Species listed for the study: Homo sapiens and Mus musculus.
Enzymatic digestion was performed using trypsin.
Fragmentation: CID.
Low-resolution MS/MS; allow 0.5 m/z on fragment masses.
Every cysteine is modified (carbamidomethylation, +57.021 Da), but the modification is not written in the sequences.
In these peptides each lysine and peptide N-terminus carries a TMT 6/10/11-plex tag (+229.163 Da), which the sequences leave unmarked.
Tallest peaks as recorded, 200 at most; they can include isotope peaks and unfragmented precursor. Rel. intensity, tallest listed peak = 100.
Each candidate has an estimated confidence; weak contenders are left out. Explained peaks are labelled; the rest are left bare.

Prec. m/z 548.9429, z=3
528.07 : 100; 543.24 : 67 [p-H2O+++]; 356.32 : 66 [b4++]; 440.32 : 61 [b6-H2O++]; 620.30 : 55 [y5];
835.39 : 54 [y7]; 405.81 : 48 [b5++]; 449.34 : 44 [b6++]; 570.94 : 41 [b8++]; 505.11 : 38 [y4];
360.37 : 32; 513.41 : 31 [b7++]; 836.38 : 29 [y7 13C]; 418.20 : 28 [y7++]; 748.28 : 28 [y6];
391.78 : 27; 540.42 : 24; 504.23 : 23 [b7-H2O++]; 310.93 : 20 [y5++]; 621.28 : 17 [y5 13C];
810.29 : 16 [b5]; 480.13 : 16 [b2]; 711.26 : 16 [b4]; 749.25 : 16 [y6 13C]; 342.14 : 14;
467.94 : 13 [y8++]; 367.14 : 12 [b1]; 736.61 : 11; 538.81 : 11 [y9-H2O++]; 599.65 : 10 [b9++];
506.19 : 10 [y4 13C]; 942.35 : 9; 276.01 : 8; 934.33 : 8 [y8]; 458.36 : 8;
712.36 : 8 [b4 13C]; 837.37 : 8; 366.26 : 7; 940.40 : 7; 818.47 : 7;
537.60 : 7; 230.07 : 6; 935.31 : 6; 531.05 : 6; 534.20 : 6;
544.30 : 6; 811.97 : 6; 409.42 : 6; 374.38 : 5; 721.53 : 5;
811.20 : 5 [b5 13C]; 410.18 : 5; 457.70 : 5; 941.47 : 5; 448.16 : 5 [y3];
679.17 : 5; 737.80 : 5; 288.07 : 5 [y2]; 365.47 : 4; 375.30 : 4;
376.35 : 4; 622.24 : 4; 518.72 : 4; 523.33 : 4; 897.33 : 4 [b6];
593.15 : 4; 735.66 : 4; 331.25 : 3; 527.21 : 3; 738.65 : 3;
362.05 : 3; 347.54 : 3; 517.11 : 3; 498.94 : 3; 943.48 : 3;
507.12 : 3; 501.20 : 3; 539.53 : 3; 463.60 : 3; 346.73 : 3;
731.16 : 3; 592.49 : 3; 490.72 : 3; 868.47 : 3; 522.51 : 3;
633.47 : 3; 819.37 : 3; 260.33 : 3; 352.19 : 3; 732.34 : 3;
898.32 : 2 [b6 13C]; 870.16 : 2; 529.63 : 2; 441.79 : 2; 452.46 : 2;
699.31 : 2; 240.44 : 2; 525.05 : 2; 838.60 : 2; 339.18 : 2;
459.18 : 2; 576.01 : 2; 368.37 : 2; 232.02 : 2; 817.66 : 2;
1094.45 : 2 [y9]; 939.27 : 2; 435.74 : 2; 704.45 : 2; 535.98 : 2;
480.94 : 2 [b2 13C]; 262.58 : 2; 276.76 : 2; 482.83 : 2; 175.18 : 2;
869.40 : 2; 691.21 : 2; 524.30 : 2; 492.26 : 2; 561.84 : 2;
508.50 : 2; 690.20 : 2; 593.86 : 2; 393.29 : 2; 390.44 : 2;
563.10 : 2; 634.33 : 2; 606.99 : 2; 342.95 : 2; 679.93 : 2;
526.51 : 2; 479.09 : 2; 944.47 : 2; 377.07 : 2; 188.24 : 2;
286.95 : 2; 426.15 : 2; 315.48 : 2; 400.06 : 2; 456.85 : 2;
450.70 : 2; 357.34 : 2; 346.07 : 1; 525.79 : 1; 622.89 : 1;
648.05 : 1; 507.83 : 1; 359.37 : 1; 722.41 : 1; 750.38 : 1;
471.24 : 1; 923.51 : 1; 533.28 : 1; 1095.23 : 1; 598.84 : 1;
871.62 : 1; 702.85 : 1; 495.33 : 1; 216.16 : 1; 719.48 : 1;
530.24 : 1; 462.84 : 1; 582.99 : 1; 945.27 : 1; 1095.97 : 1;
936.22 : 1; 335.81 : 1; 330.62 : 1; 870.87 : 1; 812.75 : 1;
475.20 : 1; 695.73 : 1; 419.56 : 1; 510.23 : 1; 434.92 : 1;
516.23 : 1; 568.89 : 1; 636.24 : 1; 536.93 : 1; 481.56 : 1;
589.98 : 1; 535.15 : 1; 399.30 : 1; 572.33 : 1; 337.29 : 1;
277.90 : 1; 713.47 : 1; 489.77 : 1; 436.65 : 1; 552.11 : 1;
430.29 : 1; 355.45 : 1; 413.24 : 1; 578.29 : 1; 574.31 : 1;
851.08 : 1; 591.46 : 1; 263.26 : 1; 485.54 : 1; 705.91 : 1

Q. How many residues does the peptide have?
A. The peptide is 12 residues long.

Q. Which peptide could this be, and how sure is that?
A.
1. HLACVSQDGCLR - 99%